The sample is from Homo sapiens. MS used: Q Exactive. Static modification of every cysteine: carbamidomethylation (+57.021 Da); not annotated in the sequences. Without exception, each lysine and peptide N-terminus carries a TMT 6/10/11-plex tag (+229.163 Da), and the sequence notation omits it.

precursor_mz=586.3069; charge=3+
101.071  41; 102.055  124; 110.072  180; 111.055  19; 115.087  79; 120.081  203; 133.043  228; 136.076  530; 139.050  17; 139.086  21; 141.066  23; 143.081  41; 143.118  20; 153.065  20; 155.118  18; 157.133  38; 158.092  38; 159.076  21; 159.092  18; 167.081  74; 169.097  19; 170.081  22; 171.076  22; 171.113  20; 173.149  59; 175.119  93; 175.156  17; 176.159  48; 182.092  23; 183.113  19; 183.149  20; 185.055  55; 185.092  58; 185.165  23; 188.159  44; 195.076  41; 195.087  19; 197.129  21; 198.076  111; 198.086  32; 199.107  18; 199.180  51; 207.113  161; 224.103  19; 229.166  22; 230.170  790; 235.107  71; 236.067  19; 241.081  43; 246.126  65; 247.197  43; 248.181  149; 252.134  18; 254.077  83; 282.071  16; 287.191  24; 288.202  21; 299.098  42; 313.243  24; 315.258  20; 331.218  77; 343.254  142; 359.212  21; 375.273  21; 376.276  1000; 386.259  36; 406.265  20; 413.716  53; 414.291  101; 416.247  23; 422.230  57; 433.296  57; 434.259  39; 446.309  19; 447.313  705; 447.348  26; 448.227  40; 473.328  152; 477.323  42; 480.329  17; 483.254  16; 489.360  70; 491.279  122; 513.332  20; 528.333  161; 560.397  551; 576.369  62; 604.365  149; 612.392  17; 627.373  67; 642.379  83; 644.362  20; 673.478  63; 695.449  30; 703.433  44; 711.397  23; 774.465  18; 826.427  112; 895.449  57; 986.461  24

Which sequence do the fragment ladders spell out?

Charge 3+ and m/z 586.3069 put the neutral mass of the precursor at 1755.899 Da.

From a start of water plus a proton (19.018), the y ions read from the C-terminal end:
y1 376.276: +357.258 = K(+229.16)
y2 447.313: +71.037 = A
y3 560.397: +113.084 = L/I
y4 673.478: +113.081 = L/I
The last y ion falls 1083.43 short of MH+, which corresponds to a gap that this step does not resolve

Reading the b ions from the N-terminus, with a proton (1.007) as the start:
b1 343.254: +342.247 = L/I with the terminal +229.16
b2 414.291: +71.037 = A
b3 528.333: +114.042 = N
b4 642.379: +114.046 = N

Between the cleavages of b 642.379 and y 673.478, by the precursor mass: 442.06 = a gap that this step does not resolve

Sequence with mass gaps: LANN(442.06 Da)LLAK. L = Leu or Ile.

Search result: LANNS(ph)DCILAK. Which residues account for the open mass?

S(ph)DC(cam) accounts for the 442.06 gap (calc. 442.056).
The peptide's calculated mass is 1755.900 Da.

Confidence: 0.99
Annotation: {"376.28": "y1", "447.31": "y2", "560.40": "y3", "673.48": "y4", "343.25": "b1", "414.29": "b2", "528.33": "b3", "642.38": "b4", "711.40": "b5-H3PO4", "826.43": "b6-H3PO4", "986.46": "b7-H3PO4", "315.26": "a1", "133.04": "immonium C(cam)", "230.17": "cleaved tag"}